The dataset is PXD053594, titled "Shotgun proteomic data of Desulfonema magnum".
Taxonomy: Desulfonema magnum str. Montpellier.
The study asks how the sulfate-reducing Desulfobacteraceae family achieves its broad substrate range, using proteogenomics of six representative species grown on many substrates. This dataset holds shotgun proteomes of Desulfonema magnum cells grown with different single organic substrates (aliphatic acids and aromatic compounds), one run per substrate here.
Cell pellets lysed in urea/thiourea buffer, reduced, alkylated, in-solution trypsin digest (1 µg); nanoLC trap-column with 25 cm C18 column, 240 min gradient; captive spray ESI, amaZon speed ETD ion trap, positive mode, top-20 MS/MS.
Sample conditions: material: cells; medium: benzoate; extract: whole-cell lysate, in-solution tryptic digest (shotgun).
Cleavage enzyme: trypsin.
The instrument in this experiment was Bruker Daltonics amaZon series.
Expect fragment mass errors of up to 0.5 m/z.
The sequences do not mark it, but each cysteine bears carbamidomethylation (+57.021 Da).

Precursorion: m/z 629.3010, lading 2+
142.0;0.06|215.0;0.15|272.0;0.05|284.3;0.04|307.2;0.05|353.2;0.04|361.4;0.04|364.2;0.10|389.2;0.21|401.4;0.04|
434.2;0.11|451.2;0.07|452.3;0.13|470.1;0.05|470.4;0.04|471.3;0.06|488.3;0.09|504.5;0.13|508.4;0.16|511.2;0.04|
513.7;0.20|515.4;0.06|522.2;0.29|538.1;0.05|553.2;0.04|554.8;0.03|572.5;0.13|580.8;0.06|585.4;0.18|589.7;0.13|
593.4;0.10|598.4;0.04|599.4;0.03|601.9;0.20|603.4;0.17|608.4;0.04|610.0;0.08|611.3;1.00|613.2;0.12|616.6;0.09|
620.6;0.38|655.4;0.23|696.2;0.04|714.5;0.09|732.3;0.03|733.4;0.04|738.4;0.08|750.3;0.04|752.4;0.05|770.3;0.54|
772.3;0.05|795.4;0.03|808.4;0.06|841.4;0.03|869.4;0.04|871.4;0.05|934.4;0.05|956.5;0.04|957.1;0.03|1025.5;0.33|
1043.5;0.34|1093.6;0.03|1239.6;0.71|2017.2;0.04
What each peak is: y2 = 307.2, y3 = 364.2, y4 = 451.2, y5 = 508.4, y6 = 655.4, y7 = 770.3, y8 = 869.4, y9 = 956.5, y10 = 1043.5, y10(2+) = 522.2, y11(2+) = 572.5, b2 = 215.0, b4 = 389.2, b5 = 488.3, b6 = 603.4, b7 = 750.3, y4-17 = 434.2, y7-18 = 752.4, b3-18 = 284.3, b5-18 = 470.4, b5-17 = 471.3, b6-18 = 585.4, b7-18 = 732.3, b7-17 = 733.4, b10-17 = 934.4, b11-18 = 1093.6, a4 = 361.4, parent-18(2+) = 620.6
Candidates:
- LTSSVDFGSGCK	0.99
Mods: only the fixed ones
Elemental formula: C52H84N14O20S
Calculated monoisotopic mass: 1256.5707 Da
Explained intensity: 46%
Bonds covered: 10 of 11
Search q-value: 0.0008
Protein's organism: Desulfonema magnum